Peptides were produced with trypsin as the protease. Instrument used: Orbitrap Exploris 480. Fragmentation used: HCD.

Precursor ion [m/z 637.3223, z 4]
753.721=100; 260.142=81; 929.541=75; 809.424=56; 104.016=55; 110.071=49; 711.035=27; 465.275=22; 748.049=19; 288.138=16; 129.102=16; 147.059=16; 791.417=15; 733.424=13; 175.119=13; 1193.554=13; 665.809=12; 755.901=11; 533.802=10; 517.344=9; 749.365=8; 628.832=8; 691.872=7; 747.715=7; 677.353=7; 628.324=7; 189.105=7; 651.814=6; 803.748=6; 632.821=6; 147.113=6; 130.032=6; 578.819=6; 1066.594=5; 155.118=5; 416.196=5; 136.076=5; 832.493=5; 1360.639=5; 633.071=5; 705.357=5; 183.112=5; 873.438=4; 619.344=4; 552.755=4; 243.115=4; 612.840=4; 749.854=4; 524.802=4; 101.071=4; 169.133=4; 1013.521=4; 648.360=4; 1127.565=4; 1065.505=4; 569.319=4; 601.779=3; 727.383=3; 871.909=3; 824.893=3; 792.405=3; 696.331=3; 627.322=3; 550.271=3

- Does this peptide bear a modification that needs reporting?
  Yes. Present: propionamide on C1.

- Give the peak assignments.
  y1 175.119 | y4 517.344 | y6 733.424 | y7 832.493 | y8 929.541 | y8++ 465.275 | y9 1066.594 | y9++ 533.802 | y10++ 569.319 | y11++ 612.840 | y12++ 648.360 | y13++ 691.872 | y14++ 727.383 | y15++ 755.901 | y19+++ 677.353 | y20+++ 711.035 | y21+++ 753.721 | y22+++ 791.417 | b2 288.138 | b3 416.196 | y9-H2O++ 524.802 | b13-H2O++ 696.331 | a1 147.059 | a2 260.142 | precursor-H2O++++ 632.821 | precursor-NH3++++ 633.071 | imm. Q 101.071 | imm. H 110.071 | imm. Y 136.076

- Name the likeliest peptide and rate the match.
  C(pam)IQTAREYGASASAHPVTDTLKR (confidence 0.85)

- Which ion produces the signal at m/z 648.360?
  The peak at m/z 648.360 is y12++: the last 12 residues (ASAHPVTDTLKR), charge 2+.

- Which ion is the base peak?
  For m/z 753.721, the assignment is y21+++: the last 21 residues (QTAREYGASASAHPVTDTLKR), charge 3+.

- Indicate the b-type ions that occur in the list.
  b2 and b3.